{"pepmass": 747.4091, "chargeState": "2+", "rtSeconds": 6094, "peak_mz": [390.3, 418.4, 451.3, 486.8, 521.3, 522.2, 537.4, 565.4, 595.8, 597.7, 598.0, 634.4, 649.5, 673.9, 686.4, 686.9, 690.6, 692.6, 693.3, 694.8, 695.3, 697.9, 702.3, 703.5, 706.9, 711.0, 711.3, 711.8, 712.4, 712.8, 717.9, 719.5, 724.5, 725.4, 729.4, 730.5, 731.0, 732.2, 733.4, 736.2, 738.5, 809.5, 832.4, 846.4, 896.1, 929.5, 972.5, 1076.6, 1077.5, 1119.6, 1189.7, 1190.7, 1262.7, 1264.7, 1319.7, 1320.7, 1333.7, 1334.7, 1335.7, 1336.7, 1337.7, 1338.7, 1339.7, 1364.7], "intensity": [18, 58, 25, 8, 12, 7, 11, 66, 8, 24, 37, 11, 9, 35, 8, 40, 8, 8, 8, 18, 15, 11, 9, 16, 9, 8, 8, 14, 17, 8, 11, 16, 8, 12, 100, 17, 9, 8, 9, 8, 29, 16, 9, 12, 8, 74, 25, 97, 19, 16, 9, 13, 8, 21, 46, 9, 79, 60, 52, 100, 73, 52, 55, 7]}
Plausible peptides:
- (tmtpro)-LFPFYFAER, probability 99%
Elemental formula: C69[13C]7H105N13[15N]2O16 | Calculated mass: 1492.8039 Da | Precursor mass error: -0.2 ppm | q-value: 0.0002 | Protein's organism: Streptomyces formicae | Observed mass: 1492.804 Da | Order taken from the database: none
Matched peaks: 1076.6 is y8 | 929.5 is y7 | 565.4 is b2 | 418.4 is b1 | 1319.7 is b8 | 738.5 is precursor-18^2+ | 972.5 is b5 | 1077.5 is y8 13C | 390.3 is a1 | 809.5 is b4 | 1119.6 is b6 | 1190.7 is b7 | 537.4 is a2 | 634.4 is a3 | 832.4 is y6 | 1320.7 is b8 13C

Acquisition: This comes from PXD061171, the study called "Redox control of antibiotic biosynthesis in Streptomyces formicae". The sample derives from Streptomyces formicae. Conditions of this sample: material: whole-cell biomass; medium: SFM agar; time: 5 days growth. Protein cleavage by trypsin. Precursors were fragmented using CID; instrument: Orbitrap Eclipse. Fragment masses are of low resolution, good to about 0.5 m/z.